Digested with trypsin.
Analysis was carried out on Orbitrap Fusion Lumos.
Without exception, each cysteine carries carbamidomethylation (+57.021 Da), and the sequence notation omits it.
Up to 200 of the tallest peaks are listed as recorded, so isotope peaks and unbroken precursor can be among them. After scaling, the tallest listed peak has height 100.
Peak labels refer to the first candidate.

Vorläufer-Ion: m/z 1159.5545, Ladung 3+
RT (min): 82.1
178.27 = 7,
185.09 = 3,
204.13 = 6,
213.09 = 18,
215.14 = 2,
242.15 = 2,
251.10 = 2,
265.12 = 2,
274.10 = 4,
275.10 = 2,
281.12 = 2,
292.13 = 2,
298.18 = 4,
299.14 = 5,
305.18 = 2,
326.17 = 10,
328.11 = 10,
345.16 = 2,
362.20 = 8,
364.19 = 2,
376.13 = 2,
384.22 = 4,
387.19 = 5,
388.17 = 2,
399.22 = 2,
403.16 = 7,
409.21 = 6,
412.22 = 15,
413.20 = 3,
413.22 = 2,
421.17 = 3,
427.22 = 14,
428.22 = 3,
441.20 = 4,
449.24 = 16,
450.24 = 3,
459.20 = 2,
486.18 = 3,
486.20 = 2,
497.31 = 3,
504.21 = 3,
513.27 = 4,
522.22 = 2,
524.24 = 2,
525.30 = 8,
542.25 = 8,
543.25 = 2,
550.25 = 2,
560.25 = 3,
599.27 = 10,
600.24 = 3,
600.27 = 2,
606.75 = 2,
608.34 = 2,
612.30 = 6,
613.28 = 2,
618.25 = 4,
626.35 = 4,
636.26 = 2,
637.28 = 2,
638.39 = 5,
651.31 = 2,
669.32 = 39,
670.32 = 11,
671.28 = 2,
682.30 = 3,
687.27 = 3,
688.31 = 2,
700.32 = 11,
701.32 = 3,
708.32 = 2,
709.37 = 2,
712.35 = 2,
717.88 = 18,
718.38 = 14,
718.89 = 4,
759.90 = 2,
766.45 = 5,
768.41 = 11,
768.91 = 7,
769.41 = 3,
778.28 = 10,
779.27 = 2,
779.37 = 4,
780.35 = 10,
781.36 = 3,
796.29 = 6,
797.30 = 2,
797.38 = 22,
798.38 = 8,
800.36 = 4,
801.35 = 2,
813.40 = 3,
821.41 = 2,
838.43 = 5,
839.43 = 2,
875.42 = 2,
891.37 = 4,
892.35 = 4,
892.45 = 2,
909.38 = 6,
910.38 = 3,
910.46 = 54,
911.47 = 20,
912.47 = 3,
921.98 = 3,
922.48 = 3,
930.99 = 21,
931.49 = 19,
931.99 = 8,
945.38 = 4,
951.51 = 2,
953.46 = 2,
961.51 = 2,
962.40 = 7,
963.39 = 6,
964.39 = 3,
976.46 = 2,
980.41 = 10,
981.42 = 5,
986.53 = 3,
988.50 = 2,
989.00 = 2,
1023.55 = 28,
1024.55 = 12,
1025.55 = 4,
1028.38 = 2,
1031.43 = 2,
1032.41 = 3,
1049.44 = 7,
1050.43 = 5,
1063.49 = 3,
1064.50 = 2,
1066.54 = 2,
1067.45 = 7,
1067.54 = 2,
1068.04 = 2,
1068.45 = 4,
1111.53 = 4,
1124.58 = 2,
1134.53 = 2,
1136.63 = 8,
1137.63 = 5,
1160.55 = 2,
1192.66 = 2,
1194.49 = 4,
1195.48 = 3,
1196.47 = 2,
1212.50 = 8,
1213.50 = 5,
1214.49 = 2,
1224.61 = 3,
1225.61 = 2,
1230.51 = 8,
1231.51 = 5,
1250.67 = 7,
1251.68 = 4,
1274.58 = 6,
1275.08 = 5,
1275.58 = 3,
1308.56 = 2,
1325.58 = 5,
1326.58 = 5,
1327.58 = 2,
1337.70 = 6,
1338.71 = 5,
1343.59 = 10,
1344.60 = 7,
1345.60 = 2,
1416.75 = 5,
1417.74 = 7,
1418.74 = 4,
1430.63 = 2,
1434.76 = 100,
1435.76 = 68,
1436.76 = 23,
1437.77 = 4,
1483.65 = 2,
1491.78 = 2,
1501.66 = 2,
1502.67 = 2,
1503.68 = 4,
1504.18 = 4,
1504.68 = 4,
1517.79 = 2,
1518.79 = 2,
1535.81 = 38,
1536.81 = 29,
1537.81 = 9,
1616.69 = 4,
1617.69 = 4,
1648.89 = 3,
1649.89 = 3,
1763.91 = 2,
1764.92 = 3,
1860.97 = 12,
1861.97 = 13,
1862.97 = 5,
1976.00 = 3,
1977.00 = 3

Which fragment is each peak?
185.09 int. PS, 204.13 y2, 213.09 int. DP, 215.14 int. IT, 242.15 int. LQ, 251.10 int. SY, 265.12 a2, 274.10 int. SAD, 275.10 b2-H2O, 281.12 int. PSN-H2O, 292.13 int. YQ, 299.14 int. PSN, 305.18 y3, 326.17 int. PDI, 328.11 int. DPD, 345.16 int. CLA, 362.20 y4, 364.19 int. SYI, 376.13 int. TNC, 387.19 int. ISAD, 388.17 int. NCL, 399.22 int. ITPS, 403.16 b3-H2O, 412.22 int. PSNL, 413.22 int. PSNL 13C, 421.17 b3, 427.22 int. PDIT, 428.22 int. PDIT 13C, 441.20 int. DPDI, 449.24 y5, 450.24 y5 13C, 459.20 int. NCLA, 504.21 b4-H2O, 522.22 b4, 525.30 int. PSNLI, 612.30 y6, 618.25 b5-H2O, 636.26 b5, 638.39 int. PSNLIL, 651.31 y7-H2O, 669.32 y7, 670.32 y7 13C, 709.37 y14-NH3²⁺, 717.88 y14²⁺, 718.38 y14²⁺ 13C, 718.89 y14²⁺ 13C2, 759.90 y15-NH3²⁺, 768.41 y15²⁺, 768.91 y15²⁺ 13C, 769.41 y15²⁺ 13C2, 778.28 b6-H2O, 779.27 b6-NH3, 779.37 y8-H2O, 780.35 y8-NH3, 781.36 y8-NH3 13C, 796.29 b6, 797.30 b6 13C, 797.38 y8, 798.38 y8 13C, 891.37 b7-H2O, 892.35 b7-NH3, 892.45 y9-H2O, 909.38 b7, 910.38 b7 13C, 910.46 y9, 911.47 y9 13C, 912.47 y9 13C2, 921.98 y18-H2O²⁺, 922.48 y18-H2O²⁺ 13C, 930.99 y18²⁺, 931.49 y18²⁺ 13C, 931.99 y18²⁺ 13C2, 962.40 b8-H2O, 963.39 b8-NH3, 964.39 b8-NH3 13C, 980.41 b8, 981.42 b8 13C, 988.50 y19²⁺, 989.00 y19²⁺ 13C, 1023.55 y10, 1024.55 y10 13C, 1025.55 y10 13C2, 1049.44 b9-H2O, 1050.43 b9-H2O 13C, 1067.45 b9, 1067.54 y21²⁺, 1068.04 y21²⁺ 13C, 1068.45 b9 13C, 1136.63 y11, 1137.63 y11 13C, 1212.50 b10-H2O, 1213.50 b10-H2O 13C, 1214.49 b10-H2O 13C2, 1230.51 b10, 1231.51 b10 13C, 1250.67 y12, 1251.68 y12 13C, 1325.58 b11-H2O, 1326.58 b11-NH3, 1327.58 b11-NH3 13C, 1337.70 y13, 1338.71 y13 13C, 1343.59 b11, 1344.60 b11 13C, 1345.60 b11 13C2, 1416.75 y14-H2O, 1417.74 y14-NH3, 1418.74 y14-NH3 13C, 1430.63 b12, 1434.76 y14, 1435.76 y14 13C, 1436.76 y14 13C2, 1437.77 y14 13C3, 1483.65 b13-H2O, 1501.66 b13, 1502.67 b13 13C, 1517.79 y15-H2O, 1518.79 y15-NH3, 1535.81 y15, 1536.81 y15 13C, 1537.81 y15 13C2, 1616.69 b14, 1617.69 b14 13C, 1648.89 y16, 1649.89 y16 13C, 1763.91 y17, 1764.92 y17 13C, 1860.97 y18, 1861.97 y18 13C, 1862.97 y18 13C2, 1976.00 y19, 1977.00 y19 13C

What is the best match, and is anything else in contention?
EYQTNCLASYISADPDITPSNLILQGYSGTGK
Probability: 0.99

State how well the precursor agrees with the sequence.
m/z calculated: 1159.5557. Resulting error: -1.1 ppm.

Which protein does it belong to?
Origin recognition complex subunit 5 (ORC5, P50874), residues 12 to 43.